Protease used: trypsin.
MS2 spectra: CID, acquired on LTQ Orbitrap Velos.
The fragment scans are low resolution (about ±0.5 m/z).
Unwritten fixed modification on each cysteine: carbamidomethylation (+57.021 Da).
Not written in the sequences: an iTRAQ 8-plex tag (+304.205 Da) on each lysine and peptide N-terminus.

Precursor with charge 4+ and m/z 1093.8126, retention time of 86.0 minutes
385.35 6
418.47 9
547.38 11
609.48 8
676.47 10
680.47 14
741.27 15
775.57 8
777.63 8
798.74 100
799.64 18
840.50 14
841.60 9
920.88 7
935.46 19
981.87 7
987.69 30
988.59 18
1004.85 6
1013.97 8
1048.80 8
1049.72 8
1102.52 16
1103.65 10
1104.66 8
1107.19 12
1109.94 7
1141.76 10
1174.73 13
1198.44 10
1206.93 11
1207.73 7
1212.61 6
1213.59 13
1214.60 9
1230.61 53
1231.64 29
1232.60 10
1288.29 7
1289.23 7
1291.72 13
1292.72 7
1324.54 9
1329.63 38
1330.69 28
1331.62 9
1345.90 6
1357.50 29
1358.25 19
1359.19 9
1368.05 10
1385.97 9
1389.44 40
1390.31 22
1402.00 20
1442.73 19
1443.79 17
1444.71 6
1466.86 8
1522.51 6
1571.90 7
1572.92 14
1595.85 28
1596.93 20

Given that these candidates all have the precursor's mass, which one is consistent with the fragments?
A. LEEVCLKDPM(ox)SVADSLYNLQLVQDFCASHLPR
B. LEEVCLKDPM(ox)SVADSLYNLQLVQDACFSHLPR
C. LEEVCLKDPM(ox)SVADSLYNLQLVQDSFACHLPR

Pick A, LEEVCLKDPM(ox)SVADSLYNLQLVQDFCASHLPR. For the b and y ions, the match counts are 28 for A, 26 for B and 25 for C.

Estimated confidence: high, 99%
Peak identities: y3 at 385.35 | b2 at 547.38 | y5 at 609.48 | b3 at 676.47 | y6 at 680.47 | b7(2+) at 741.27 | b4 at 775.57 | b8(2+) at 798.74 | y7 at 840.50 | y7 M+1 at 841.60 | b5 at 935.46 | y8 at 987.69 | y8 M+1 at 988.59 | y9 at 1102.52 | y9 M+1 at 1103.65 | b16(2+) at 1206.93 | y10-H2O at 1212.61 | y10-NH3 at 1213.59 | y10-NH3 M+1 at 1214.60 | y10 at 1230.61 | y10 M+1 at 1231.64 | b17(2+) at 1288.29 | y11 at 1329.63 | y11 M+1 at 1330.69 | y24(2+) at 1389.44 | b19(2+) at 1402.00 | y12 at 1442.73 | y12 M+1 at 1443.79 | b21(2+) at 1522.51 | b22(2+) at 1571.90 | b8 at 1595.85 | b8 M+1 at 1596.93